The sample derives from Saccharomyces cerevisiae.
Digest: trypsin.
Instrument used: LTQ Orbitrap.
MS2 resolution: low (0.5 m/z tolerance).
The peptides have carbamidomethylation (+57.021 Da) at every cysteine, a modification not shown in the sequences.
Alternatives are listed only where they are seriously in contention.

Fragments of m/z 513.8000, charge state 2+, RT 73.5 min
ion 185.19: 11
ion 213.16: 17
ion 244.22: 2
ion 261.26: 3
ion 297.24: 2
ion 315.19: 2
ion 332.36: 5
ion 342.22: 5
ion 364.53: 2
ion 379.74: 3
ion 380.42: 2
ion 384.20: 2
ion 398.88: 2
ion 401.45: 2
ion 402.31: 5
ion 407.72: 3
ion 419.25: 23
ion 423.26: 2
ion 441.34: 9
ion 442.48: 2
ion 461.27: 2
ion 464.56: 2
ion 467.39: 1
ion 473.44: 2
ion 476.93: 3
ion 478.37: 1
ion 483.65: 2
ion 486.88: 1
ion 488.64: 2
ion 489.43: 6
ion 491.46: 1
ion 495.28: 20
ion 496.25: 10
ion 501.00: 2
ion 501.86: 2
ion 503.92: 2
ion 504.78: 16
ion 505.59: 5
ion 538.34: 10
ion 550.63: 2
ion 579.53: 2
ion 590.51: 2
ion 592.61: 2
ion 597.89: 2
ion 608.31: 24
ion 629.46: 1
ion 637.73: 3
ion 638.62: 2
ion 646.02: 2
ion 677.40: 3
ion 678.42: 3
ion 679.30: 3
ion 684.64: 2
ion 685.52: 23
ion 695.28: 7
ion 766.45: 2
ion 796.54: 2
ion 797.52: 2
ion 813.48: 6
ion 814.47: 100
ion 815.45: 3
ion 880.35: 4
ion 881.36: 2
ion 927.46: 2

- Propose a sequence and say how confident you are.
  VIEFLSANK(+6) [95%]

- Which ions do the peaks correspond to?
  185.19 a_2, 213.16 b_2, 342.22 b_3, 407.72 y_7++, 461.27 a_4, 489.43 b_4, 504.78 precursor-H2O++, 538.34 y_5, 685.52 y_6, 814.47 y_7, 815.45 y_7 iso1, 927.46 y_8